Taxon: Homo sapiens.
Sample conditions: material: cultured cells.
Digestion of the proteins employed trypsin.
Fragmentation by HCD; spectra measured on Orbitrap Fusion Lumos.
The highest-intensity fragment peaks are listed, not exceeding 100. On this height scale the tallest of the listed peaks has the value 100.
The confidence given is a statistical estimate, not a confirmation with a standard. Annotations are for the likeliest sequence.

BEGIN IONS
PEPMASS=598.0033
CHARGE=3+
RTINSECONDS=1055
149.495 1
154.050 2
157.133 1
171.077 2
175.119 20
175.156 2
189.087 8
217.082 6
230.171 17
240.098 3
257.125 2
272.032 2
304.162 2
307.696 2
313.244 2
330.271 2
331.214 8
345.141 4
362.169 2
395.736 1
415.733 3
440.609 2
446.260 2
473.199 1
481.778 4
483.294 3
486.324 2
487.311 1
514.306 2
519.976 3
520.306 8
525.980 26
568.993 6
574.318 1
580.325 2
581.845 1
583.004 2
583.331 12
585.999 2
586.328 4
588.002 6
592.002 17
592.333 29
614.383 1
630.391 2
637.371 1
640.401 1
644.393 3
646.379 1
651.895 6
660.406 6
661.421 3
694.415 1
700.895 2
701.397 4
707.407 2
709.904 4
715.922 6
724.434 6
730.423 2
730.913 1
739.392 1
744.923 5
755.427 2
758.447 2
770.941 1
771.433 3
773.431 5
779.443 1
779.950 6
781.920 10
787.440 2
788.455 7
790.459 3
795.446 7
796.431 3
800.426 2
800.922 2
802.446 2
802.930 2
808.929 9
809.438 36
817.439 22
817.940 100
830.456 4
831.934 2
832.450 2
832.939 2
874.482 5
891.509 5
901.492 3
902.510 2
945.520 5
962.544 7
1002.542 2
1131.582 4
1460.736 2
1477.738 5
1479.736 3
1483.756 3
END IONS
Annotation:
175.119,y1+
189.087,a2+
217.082,b2+
230.171,cleaved tag
257.125,int(QQ)
304.162,y2+
331.214,y3++
345.141,b3+
395.736,y4++
415.733,b5++
446.260,y5++
473.199,b4+
481.778,y6++
483.294,y8+++
486.324,int(QK[TMT6plex])
487.311,int(EK[TMT6plex])
525.980,y9+++
568.993,y10+++
592.002,prec-H2O+++
592.333,prec-NH3+++
614.383,int(QQK[TMT6plex])
644.393,y3-NH3+
651.895,y7-NH3++
660.406,y7++
661.421,y3+
715.922,y8-NH3++
724.434,y8++
744.923,b9++
773.431,y4-NH3+
779.950,y9-NH3++
788.455,y9++
790.459,y4+
800.922,b10-NH3++
809.438,b10++
830.456,b5+
874.482,y5-NH3+
891.509,y5+
901.492,b6+
945.520,y6-NH3+
962.544,y6+
1002.542,b7+
1131.582,b8+
Candidate: SEQQK[TMT6plex]ATEK[TMT6plex]ER (prob. 99%)
Modifications: a TMT 6/10/11-plex tag on K5 and a TMT 6/10/11-plex tag on K9; Formula: C69[13C]8H132N20[15N]2O26; Precursor error: -0.6 ppm; Bond coverage: 10 of 10; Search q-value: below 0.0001; From protein: Nuclear mitotic apparatus protein 1 (NUMA1, Q14980); Location: 682-692; Observed mass: 1790.988 Da; Residues the ladder does not order: none